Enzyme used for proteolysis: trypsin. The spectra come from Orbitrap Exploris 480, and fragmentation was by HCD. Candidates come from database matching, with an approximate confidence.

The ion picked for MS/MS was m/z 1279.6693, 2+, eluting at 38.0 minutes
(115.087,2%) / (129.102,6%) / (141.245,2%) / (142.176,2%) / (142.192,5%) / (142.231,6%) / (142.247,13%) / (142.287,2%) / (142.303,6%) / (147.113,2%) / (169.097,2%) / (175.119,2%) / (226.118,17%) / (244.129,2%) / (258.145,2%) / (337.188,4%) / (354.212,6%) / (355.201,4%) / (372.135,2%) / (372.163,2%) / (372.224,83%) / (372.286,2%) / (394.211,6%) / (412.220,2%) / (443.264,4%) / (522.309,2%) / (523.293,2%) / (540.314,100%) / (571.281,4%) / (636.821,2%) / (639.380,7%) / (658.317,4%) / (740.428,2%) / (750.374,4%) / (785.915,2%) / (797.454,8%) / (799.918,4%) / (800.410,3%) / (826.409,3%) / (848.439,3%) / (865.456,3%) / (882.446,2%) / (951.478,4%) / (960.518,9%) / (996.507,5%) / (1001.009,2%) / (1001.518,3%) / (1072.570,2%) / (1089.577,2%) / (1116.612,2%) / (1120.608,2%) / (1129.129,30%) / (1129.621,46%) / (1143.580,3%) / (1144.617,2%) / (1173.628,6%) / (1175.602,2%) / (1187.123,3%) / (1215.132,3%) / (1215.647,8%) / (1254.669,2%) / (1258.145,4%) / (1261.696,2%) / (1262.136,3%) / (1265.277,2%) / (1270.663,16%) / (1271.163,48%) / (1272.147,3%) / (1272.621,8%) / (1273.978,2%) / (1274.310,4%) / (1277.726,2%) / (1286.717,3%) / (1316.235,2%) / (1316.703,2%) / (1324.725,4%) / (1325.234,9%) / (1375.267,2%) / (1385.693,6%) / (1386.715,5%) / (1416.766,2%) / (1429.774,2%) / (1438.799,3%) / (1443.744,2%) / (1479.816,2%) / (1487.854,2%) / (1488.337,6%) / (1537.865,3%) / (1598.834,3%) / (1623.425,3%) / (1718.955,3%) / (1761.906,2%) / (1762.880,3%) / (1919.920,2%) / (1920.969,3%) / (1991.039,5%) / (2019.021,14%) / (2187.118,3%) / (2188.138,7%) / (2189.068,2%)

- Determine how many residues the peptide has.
  Peptide length = 25 residues.

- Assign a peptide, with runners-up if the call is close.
  EGDLRSPAGIFELGGVYGTVPAPQK
Confidence: 0.99
Close rivals: -

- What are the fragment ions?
  y1+ 147.113
y3+ 372.224
y4+ 443.264
y5+ 540.314
y6+ 639.380
y7+ 740.428
y8+ 797.454
y9+ 960.518
y11+ 1116.612
y12+ 1173.628
y13+ 1286.717
y21++ 1072.570
y22++ 1129.129
y24++ 1215.132
b5+ 571.281
b6+ 658.317
b8+ 826.409
b10+ 996.507
b11+ 1143.580
b12+ 1272.621
b12++ 636.821
b13+ 1385.693
b15++ 750.374
b16+ 1598.834
b16++ 799.918
b17+ 1761.906
b19+ 1919.920
b20+ 2019.021
b22+ 2187.118
y1-H2O+ 129.102
y2-NH3+ 258.145
y3-H2O+ 354.212
y3-NH3+ 355.201
y5-NH3+ 523.293
y22-NH3++ 1120.608
b19-H2O++ 951.478
b20-H2O++ 1001.009
b20-NH3++ 1001.518
a20+ 1991.039
prec-H2O++ 1270.663
prec-NH3++ 1271.163
int(PA) 169.097
int(PQ) 226.118
int(PAPQ) 394.211
y22++ iso1 1129.621
b22+ iso1 2188.138

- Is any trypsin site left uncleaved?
  Count: 1. Location: after R5.

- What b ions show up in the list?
  b5, b6, b8, b10, b11, b12, b13, b15, b16, b17, b19, b20 and b22.

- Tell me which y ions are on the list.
  y1, y3, y4, y5, y6, y7, y8, y9, y11, y12, y13, y21, y22 and y24.